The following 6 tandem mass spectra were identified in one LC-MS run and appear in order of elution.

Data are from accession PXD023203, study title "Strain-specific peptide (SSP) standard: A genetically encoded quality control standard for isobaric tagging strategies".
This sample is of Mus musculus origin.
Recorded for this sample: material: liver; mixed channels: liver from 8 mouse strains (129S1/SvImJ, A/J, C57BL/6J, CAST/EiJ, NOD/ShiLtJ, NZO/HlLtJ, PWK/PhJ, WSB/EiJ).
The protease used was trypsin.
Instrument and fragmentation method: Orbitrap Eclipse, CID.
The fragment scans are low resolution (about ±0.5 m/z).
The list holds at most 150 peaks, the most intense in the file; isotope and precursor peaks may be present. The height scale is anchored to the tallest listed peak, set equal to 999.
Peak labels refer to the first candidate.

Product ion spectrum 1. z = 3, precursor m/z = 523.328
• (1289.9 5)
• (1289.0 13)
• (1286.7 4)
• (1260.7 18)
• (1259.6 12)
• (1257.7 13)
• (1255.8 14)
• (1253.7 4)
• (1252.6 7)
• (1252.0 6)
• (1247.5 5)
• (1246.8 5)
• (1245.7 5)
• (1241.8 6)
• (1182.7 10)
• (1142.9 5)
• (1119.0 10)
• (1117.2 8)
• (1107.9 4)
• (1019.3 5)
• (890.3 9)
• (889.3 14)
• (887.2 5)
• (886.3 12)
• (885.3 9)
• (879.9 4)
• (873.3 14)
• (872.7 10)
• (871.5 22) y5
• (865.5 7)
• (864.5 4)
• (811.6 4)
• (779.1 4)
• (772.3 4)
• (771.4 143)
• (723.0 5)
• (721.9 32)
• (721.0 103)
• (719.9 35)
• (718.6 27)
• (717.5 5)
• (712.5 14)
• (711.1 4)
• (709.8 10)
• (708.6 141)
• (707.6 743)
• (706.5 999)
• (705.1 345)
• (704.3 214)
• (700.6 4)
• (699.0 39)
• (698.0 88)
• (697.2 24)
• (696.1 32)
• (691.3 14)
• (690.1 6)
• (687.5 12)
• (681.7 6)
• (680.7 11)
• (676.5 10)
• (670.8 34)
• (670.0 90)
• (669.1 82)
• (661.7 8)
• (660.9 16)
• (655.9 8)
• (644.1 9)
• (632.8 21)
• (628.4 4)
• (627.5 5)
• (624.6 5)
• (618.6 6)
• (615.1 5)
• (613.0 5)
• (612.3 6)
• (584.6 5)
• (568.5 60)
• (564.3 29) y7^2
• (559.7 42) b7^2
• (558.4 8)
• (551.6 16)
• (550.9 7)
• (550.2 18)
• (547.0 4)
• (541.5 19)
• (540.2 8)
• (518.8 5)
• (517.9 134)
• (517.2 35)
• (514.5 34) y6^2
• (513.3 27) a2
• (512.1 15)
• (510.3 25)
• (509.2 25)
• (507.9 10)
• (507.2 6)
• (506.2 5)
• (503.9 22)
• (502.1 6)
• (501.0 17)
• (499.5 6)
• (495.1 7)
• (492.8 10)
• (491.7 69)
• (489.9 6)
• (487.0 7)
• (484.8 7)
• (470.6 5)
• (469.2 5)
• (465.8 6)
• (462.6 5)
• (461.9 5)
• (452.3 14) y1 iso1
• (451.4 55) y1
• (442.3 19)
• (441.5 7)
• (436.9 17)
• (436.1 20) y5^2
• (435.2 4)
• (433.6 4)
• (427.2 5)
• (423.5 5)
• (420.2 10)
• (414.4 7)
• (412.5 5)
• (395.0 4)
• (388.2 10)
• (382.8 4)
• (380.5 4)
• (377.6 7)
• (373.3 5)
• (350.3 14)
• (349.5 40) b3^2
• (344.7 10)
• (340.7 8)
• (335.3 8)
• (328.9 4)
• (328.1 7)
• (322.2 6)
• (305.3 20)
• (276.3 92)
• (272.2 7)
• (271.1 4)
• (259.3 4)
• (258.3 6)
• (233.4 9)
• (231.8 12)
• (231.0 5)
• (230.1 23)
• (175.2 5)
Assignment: [TMTpro]-HVRPSHVK[TMTpro]
Certainty: strong
Close rivals: none found
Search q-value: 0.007

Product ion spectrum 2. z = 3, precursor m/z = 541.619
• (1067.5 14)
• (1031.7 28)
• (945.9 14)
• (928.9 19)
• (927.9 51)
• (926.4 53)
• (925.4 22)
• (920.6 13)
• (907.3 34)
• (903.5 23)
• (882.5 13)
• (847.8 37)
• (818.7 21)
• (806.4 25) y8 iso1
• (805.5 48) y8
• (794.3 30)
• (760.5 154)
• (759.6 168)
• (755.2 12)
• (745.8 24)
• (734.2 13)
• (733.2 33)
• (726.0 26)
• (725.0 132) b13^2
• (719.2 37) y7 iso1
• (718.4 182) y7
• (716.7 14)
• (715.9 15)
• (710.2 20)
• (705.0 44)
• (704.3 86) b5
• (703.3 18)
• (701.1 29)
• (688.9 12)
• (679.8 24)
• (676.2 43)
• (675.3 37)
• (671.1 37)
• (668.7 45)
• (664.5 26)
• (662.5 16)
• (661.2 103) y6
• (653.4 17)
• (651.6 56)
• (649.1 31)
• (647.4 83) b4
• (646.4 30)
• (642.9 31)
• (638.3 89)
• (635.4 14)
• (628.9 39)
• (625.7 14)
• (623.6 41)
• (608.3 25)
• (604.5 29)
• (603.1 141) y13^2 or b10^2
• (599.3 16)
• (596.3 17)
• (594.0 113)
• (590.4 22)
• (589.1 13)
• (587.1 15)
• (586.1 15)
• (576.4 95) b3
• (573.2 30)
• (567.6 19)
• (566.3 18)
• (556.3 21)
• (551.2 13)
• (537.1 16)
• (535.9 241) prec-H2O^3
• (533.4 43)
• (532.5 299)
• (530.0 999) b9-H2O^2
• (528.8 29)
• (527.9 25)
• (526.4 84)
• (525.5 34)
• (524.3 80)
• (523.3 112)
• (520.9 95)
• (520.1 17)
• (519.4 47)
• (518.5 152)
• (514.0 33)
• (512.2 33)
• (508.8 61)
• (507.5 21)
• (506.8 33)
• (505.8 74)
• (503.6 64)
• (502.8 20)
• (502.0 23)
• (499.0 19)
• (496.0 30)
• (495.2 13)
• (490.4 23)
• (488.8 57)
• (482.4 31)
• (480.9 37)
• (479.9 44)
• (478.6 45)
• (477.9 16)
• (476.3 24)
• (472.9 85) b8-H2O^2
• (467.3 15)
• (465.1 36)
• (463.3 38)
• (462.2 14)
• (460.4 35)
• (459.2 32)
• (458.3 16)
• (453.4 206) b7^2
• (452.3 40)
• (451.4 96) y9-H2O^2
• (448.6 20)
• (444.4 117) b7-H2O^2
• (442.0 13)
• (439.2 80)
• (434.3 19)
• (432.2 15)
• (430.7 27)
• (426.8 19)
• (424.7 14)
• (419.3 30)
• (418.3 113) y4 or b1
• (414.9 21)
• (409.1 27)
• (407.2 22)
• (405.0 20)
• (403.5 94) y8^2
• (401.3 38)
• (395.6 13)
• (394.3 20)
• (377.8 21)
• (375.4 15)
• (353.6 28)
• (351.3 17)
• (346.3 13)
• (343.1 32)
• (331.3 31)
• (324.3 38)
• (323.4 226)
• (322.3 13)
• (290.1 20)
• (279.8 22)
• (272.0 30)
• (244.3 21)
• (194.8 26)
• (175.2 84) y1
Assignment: [TMTpro]-ISAAGNSGNESGVR
Certainty: very strong
Close rivals: none found
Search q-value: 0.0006

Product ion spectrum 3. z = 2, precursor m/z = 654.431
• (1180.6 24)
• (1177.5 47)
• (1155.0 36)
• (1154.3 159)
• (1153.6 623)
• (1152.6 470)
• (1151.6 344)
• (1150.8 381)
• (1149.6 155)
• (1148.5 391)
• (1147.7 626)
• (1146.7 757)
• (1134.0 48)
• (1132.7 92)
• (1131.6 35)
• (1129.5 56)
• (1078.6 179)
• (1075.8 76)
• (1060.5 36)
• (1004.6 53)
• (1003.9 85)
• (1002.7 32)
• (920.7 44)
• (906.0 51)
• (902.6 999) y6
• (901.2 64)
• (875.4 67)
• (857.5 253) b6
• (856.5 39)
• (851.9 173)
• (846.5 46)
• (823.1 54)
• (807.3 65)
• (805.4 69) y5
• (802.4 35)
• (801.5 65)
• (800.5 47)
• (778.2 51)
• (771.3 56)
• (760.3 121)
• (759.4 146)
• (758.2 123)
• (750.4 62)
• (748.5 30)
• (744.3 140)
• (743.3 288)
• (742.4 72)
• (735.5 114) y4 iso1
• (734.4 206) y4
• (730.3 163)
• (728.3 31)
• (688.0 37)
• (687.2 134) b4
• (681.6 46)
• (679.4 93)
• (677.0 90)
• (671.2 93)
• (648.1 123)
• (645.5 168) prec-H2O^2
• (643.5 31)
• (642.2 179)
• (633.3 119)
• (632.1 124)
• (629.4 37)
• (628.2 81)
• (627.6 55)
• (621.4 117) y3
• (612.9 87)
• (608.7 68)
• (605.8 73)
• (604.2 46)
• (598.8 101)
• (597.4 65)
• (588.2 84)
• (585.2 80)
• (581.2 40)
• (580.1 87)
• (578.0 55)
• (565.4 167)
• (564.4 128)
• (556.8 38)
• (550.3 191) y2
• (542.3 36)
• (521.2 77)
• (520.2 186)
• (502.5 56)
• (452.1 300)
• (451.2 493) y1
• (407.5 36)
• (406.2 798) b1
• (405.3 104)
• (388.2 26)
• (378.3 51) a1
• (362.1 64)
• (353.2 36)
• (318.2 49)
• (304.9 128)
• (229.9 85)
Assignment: [TMTpro]-TPALAVK[TMTpro]
Certainty: very strong
Close rivals: none found
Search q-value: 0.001

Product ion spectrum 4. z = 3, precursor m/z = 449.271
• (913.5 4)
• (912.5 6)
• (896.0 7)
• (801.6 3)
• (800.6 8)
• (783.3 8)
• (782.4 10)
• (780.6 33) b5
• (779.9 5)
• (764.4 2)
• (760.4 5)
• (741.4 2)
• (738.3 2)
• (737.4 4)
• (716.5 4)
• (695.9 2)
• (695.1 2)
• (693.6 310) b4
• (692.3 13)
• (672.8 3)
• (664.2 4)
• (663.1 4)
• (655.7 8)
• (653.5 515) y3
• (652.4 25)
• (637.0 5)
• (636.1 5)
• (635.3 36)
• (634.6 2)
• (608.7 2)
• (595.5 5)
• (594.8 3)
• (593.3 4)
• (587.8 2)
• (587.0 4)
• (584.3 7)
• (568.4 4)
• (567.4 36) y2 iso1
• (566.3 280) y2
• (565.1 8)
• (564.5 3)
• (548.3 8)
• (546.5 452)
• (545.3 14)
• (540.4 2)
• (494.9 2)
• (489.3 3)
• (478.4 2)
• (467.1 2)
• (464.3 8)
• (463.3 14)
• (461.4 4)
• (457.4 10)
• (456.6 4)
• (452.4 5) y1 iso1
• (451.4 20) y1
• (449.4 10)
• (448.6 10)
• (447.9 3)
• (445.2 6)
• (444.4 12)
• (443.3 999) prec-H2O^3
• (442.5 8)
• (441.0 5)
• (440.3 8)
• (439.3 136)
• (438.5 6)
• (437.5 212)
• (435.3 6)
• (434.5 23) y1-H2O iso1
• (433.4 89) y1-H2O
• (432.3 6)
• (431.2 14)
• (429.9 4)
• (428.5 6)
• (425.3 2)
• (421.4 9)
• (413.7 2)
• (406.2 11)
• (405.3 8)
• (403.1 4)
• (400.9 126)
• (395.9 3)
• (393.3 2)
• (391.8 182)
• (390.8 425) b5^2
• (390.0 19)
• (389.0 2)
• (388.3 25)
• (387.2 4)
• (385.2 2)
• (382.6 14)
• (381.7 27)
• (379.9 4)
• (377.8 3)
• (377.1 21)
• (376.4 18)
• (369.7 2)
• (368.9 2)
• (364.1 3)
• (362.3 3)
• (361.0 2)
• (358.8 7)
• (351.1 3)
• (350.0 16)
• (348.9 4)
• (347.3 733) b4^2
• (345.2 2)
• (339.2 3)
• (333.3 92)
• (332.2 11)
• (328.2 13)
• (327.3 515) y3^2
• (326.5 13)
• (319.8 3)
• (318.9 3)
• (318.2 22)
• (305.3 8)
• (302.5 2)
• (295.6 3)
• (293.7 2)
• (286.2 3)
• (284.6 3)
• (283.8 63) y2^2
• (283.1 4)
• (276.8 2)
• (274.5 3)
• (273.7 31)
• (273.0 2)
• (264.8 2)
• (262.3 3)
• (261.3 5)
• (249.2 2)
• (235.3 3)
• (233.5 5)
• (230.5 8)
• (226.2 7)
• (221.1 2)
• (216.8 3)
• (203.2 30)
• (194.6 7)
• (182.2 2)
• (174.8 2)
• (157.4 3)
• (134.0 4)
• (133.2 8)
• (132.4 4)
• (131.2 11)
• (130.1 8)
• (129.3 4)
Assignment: [TMTpro]-FIAGSDK[TMTpro]
Certainty: strong
Close rivals: none found
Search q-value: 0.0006

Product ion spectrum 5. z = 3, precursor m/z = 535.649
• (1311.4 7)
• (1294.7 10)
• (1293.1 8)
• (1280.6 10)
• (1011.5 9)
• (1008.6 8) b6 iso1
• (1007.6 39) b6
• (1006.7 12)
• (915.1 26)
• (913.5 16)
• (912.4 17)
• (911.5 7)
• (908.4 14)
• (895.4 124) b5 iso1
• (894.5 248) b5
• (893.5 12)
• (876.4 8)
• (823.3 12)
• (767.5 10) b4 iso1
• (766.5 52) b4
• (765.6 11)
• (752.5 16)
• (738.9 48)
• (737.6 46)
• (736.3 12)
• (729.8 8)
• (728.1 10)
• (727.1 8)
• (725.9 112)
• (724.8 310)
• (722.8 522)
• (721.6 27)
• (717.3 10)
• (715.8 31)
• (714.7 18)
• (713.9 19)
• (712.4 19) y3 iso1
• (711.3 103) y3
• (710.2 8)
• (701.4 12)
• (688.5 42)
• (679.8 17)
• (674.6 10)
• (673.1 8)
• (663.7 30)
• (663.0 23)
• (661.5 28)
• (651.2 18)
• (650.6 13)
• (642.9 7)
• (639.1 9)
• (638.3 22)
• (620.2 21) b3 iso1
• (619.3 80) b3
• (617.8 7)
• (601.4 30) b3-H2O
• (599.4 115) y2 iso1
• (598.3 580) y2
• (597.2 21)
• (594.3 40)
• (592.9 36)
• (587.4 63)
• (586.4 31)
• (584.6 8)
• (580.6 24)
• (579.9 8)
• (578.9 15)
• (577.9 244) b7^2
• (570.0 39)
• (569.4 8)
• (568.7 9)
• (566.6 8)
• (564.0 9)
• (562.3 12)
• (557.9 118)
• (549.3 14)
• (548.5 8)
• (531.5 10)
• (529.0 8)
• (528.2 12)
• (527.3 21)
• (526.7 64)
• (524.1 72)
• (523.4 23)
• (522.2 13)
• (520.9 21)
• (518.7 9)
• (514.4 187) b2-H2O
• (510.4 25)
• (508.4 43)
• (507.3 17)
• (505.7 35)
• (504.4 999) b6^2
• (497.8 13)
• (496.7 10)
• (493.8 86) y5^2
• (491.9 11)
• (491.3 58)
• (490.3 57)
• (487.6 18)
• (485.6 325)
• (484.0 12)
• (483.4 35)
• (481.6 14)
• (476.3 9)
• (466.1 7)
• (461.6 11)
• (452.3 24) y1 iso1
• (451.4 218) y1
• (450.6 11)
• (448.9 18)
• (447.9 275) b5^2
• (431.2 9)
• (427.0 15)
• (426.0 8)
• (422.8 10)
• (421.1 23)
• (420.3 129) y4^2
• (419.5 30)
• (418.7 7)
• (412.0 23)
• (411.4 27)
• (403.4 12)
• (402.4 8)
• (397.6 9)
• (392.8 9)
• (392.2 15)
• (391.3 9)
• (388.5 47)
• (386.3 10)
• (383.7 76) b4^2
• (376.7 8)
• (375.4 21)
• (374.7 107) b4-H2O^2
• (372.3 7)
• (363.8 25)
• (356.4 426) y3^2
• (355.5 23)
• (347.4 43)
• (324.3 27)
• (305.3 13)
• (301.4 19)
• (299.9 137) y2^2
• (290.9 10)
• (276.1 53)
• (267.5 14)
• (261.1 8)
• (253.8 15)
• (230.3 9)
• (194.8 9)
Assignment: [TMTpro]-NISFQIM[Oxidation]K[TMTpro]
Certainty: very strong
Close rivals: none found
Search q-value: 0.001

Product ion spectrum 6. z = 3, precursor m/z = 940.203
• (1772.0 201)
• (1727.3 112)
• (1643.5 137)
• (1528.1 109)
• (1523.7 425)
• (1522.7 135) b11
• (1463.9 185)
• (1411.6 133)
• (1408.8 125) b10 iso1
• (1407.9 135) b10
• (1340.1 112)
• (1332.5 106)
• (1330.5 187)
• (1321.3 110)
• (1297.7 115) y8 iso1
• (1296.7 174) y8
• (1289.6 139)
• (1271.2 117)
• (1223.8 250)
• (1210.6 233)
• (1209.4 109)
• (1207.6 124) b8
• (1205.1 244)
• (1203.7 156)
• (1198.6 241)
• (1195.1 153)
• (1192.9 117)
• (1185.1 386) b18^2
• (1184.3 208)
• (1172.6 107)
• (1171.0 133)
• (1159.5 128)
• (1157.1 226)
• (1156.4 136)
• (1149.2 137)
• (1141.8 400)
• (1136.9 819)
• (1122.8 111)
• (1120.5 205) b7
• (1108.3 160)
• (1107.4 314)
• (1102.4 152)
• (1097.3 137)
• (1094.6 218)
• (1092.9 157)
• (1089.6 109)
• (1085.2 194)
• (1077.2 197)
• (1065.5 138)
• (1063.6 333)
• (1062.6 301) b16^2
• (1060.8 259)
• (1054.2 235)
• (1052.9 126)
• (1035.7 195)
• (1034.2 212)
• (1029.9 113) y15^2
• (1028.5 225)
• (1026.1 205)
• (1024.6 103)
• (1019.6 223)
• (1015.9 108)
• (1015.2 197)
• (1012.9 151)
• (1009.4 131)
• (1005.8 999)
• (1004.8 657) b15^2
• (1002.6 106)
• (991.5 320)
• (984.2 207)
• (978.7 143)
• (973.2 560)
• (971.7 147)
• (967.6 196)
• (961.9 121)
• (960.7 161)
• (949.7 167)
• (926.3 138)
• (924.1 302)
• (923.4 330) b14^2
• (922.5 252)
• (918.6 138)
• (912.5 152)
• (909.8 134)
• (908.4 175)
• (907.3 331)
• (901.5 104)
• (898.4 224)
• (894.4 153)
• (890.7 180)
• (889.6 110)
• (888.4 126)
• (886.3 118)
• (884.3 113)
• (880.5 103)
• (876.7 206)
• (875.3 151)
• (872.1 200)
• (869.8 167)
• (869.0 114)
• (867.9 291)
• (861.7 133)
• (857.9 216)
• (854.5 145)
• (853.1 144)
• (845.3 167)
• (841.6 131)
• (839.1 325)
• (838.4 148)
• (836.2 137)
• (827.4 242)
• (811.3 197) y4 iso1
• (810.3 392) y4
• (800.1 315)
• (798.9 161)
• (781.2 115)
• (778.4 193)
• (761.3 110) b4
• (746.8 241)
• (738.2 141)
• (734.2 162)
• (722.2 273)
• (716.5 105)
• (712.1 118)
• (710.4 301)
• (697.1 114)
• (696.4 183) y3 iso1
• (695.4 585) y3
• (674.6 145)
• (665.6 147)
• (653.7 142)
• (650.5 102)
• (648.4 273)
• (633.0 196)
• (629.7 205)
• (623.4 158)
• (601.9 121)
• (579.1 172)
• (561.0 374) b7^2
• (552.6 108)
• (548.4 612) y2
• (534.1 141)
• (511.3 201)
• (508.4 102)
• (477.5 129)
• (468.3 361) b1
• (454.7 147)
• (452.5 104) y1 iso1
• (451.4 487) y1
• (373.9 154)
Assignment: [TMTpro]-YPPVFLVSSLDPLLYDFPK[TMTpro]
Certainty: strong
Close rivals: none found
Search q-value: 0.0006